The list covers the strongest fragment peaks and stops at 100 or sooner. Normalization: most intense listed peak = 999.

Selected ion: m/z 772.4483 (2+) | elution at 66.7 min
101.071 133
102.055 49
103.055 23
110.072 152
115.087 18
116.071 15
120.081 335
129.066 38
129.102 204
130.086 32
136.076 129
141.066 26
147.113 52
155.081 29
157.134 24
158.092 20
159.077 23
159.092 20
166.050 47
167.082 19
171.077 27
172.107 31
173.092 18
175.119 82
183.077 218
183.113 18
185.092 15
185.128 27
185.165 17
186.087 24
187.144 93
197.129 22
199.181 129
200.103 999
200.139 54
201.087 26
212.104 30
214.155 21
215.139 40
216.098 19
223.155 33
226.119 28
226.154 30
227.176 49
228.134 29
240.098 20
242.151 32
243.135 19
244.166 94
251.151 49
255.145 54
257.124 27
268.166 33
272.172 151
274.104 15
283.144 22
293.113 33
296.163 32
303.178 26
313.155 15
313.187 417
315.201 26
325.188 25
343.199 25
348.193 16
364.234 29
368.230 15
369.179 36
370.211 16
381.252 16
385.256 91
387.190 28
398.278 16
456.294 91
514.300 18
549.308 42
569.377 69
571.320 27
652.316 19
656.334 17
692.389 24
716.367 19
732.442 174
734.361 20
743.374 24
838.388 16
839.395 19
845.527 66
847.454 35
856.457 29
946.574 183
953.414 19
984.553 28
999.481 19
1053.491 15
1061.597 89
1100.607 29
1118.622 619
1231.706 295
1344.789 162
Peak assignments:
175.12: y1
272.17: y2
385.26: y3
456.29: y4
569.38: y5
732.44: y6
845.53: y7
946.57: y8
1061.60: y9
1118.62: y10
1231.71: y11
1344.79: y12
200.10: b2
313.19: b3
158.09: y1-NH3
255.15: y2-NH3
368.23: y3-NH3
1100.61: y10-H2O
183.08: b2-NH3
296.16: b3-NH3
172.11: a2
157.13: int. LA-CO
185.13: int. LA
187.14: int. TI-CO
197.13: int. TI-H2O
199.18: int. LI-CO
214.16: int. QL-CO
215.14: int. TI
227.18: int. LI
242.15: int. QL
274.10: int. GDT
348.19: int. YLA
387.19: int. IGDT
101.07: imm. Q
136.08: imm. Y
Peptide: AQLIGDTIYLALPR
How sure: very strong, 99%
Modified residues: none | Chemical formula: C71H118N18O20 | Monoisotopic mass: 1542.8770 Da | Share of listed intensity explained: 66% | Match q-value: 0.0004 | Precursor neutral mass: 1542.882 Da

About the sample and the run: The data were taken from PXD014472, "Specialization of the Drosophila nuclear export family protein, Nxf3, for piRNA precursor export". Sample: Drosophila melanogaster. Experimental condition: strain: w1118; material: ovary; genotype: wild type (control); time: 3-5 days old; treatment: Nxf3 immunoprecipitation; extract: anti-Nxf3 immunoprecipitate, on-bead trypsin digest. The enzyme used for digestion was trypsin. The spectra come from Q Exactive HF, and fragmentation was by HCD.